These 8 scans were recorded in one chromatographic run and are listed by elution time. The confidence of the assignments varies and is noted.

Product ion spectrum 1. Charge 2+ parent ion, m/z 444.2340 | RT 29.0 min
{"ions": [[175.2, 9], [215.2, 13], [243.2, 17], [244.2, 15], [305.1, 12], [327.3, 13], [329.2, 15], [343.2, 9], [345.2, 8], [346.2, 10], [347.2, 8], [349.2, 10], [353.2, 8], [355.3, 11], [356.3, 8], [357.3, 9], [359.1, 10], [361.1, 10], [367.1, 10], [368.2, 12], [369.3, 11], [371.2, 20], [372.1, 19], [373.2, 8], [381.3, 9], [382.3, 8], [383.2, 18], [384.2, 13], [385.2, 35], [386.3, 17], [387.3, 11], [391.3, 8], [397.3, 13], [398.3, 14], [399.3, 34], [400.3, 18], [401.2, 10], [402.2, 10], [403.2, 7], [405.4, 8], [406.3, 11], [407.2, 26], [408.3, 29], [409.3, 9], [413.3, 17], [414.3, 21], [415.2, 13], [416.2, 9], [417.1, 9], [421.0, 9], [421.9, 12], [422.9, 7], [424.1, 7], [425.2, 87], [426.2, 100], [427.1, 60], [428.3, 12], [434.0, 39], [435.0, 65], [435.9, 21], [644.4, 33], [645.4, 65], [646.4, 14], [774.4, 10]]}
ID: QN(+0.98)QDILR (0.25); or QNQ(+0.98)DILR (0.10); or LENWTPK (0.10)
Explained peaks under the best match: 175.2 (y1); 355.3 (b3-NH3); 435.0 (precursor-H2O²⁺); 644.4 (y5)

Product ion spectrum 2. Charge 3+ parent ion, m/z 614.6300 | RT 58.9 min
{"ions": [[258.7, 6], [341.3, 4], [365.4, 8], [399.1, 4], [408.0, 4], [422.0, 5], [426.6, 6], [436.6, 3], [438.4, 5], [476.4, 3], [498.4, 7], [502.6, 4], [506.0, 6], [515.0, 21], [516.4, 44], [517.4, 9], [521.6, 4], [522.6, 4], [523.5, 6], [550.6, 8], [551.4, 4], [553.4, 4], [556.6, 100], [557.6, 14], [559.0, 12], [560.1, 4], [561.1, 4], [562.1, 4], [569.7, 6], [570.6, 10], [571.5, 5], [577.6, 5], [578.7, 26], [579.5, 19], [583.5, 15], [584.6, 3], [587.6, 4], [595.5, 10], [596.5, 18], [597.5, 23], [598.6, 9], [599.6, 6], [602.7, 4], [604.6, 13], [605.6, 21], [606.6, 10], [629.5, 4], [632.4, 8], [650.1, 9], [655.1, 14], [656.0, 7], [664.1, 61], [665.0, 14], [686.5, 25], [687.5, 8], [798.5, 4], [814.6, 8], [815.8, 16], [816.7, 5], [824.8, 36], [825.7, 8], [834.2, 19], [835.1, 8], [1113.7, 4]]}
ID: GHP(+15.99)GPP(+15.99)GPP(+15.99)GEQGLP(+15.99)GAAGK (0.35)
Explained peaks: 365.4 (b8²⁺ or b4); 515.0 (b11²⁺); 516.4 (y6); 517.4 (y6+i); 578.7 (b12²⁺); 605.6 (y13²⁺); 629.5 (y7); 632.4 (b7); 664.1 (b14²⁺); 686.5 (y8); 687.5 (y8+i); 814.6 (y9); 824.8 (y18²⁺); 1113.7 (y12)

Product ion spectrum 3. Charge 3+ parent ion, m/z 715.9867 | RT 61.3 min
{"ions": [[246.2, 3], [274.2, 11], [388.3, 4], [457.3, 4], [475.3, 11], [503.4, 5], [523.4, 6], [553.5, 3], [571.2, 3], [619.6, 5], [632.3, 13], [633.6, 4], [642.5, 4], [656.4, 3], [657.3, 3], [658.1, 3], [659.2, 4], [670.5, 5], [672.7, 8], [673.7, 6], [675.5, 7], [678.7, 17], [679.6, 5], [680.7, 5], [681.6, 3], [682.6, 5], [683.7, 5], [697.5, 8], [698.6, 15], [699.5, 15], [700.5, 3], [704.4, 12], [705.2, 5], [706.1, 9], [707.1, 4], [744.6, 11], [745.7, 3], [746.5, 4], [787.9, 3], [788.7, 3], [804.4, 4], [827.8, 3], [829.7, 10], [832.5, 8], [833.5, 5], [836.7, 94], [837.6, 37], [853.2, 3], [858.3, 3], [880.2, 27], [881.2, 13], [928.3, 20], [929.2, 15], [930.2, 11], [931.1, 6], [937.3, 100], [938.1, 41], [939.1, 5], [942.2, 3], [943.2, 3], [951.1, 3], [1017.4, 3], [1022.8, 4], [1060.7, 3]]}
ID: LC(+57.02)NSPSPQMNGKPC(+57.02)E(+14.02)GEAR (0.55); or LC(+57.02)NSPSPQMNGKPC(+57.02)EGE(+14.02)AR (0.30)
Too few site-determining ions to place the modification firmly.
Explained peaks under the best match: 274.2 (b2); 388.3 (b3); 457.3 (b4-H2O); 475.3 (b4); 659.2 (b6); 678.7 (y18³⁺); 697.5 (b13-H2O²⁺); 744.6 (y13²⁺); 787.9 (y14²⁺); 832.5 (y7); 833.5 (y7+i); 836.7 (y15²⁺); 880.2 (y16²⁺); 937.3 (y17²⁺); 951.1 (b17²⁺)

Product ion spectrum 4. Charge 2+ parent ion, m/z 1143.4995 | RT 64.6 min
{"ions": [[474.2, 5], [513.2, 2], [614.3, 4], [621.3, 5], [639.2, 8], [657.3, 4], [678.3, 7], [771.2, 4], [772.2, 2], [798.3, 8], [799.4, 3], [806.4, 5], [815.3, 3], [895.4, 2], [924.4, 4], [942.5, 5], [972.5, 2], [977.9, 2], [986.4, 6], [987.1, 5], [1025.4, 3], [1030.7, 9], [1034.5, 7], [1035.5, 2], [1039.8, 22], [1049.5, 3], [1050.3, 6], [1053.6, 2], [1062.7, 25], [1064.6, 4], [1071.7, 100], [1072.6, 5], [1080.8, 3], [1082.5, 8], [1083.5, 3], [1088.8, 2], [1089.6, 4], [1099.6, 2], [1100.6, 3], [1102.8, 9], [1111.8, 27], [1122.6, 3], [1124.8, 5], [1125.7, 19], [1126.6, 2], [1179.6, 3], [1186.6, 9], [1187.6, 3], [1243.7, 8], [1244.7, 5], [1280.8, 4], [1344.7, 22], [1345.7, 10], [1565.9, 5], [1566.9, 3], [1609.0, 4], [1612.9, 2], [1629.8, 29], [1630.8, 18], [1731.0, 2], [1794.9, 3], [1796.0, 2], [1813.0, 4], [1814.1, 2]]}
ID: GSP(+15.99)GPSGTP(+15.99)GDTGPP(+15.99)GLQGM(+15.99)P(+15.99)GER (0.70)
Explained peaks: 474.2 (y4); 621.3 (y5); 639.2 (b8-H2O); 657.3 (b8); 678.3 (y6); 806.4 (y7); 924.4 (b11-H2O); 942.5 (b11); 1025.4 (b12-H2O); 1062.7 (y22-H2O²⁺); 1071.7 (y22²⁺); 1082.5 (b13-H2O); 1089.6 (y10); 1100.6 (b13); 1179.6 (b14-H2O); 1186.6 (y11); 1187.6 (y11+i); 1243.7 (y12); 1244.7 (y12+i); 1344.7 (y13); 1345.7 (y13+i); 1629.8 (y16); 1630.8 (y16+i); 1731.0 (y17); 1794.9 (b20-H2O); 1796.0 (b20-H2O+i); 1813.0 (b20); 1814.1 (b20+i)

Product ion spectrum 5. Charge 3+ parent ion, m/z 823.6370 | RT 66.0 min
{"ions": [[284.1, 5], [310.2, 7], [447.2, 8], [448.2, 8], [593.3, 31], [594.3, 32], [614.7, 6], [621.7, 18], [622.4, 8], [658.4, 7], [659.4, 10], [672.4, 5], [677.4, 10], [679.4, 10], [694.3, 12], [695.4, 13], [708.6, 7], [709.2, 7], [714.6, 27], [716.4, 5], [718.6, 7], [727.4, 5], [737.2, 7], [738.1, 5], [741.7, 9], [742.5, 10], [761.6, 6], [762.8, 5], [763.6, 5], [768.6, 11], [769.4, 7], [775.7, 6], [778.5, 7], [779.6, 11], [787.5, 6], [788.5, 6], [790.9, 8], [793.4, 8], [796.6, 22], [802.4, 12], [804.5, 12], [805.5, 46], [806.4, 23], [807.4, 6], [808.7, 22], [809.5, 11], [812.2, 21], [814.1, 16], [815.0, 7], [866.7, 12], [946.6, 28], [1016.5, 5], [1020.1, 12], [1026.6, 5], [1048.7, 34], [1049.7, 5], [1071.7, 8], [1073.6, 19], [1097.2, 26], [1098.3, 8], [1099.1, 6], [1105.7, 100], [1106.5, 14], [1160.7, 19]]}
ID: unidentified

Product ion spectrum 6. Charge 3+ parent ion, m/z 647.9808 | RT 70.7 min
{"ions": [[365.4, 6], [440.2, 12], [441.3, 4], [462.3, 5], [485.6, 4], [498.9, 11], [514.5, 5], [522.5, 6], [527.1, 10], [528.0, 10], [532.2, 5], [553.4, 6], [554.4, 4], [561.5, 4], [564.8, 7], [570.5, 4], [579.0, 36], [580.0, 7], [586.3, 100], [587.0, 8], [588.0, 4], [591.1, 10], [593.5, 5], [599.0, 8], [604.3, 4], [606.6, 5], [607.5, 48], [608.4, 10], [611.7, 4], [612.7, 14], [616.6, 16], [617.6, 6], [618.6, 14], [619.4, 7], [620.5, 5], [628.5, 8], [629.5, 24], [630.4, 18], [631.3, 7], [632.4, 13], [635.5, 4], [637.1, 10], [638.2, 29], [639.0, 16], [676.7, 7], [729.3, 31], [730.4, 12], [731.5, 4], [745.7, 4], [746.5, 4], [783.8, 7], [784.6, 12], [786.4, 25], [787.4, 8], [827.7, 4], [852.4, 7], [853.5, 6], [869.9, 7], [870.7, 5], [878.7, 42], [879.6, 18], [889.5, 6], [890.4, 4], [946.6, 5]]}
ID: GEP(+15.99)GPHGIQGPIGPP(+15.99)GEEGK (0.65)
Explained peaks: 462.3 (y4); 498.9 (y10²⁺); 527.1 (y11²⁺); 579.0 (b12²⁺); 586.3 (y18³⁺); 591.1 (b6 or y12²⁺); 607.5 (b13²⁺); 632.4 (y6); 729.3 (y7); 730.4 (y7+i); 784.6 (y16-H2O²⁺); 786.4 (y8); 787.4 (y8+i); 878.7 (y18²⁺)

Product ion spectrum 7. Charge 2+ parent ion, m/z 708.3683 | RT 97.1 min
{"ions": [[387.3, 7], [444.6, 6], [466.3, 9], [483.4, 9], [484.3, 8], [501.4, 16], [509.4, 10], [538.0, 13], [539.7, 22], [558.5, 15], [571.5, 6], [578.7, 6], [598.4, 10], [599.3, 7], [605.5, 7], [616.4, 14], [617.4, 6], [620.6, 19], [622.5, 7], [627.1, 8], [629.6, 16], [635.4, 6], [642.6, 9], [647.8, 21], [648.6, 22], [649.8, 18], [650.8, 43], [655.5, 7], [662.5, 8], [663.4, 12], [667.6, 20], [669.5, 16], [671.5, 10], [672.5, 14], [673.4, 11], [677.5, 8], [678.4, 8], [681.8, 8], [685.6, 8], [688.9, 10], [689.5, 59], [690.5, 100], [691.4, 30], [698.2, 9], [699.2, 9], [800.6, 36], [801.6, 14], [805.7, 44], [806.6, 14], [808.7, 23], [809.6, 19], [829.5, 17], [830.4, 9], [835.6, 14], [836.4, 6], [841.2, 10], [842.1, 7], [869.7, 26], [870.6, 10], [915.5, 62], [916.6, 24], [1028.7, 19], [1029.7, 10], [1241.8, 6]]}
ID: GTTQIDPNW(+15.99)VIR (0.50); or GTTQIDP(+15.99)NWVIR (0.25)
Too few site-determining ions to place the modification firmly.
Explained peaks under the best match: 387.3 (y3); 483.4 (b5-H2O); 501.4 (b5); 571.5 (y4-H2O); 598.4 (b6-H2O); 616.4 (b6); 617.4 (b6+i); 629.6 (y10²⁺); 800.6 (y6); 801.6 (y6+i); 915.5 (y7); 916.6 (y7+i); 1028.7 (y8); 1029.7 (y8+i); 1241.8 (b11)

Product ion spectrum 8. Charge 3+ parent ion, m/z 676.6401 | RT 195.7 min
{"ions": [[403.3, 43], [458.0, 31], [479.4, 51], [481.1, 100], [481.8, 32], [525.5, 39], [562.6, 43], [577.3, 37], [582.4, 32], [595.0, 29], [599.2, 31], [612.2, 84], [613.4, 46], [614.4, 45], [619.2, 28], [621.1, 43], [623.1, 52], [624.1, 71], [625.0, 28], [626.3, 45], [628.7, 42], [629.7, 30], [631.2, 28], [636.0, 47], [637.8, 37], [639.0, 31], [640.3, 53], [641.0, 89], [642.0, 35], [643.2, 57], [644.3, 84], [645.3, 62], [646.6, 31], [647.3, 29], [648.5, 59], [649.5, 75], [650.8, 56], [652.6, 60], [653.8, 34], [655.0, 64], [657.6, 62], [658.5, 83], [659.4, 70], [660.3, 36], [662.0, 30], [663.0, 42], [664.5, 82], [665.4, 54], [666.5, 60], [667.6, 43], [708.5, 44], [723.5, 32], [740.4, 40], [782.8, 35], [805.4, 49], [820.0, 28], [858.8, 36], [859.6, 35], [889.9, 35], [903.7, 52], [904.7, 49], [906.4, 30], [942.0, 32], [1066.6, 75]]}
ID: C(+57.02)HAGH(+15.99)LNGVYYQGGTYSK (0.20); or C(+57.02)H(+15.99)AGHLNGVYYQGGTYSK (0.15)
Too few site-determining ions to place the modification firmly.
Explained peaks under the best match: 481.8 (b9²⁺); 612.2 (y11²⁺ or y6); 740.4 (y7); 903.7 (y8); 1066.6 (y9)

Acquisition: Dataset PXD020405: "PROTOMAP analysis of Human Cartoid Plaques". Derived from Homo sapiens. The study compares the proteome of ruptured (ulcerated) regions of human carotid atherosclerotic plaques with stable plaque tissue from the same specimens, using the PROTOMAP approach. Sample details: material: carotid atherosclerotic plaque tissue; clinical group: carotid atherosclerosis; method: SDS-PAGE in-gel tryptic digest, label-free LC-MS/MS; fraction: gel band 3. enzyme=trypsin. How were the ions fragmented? By CID. Expect fragment mass errors of up to 0.5 m/z.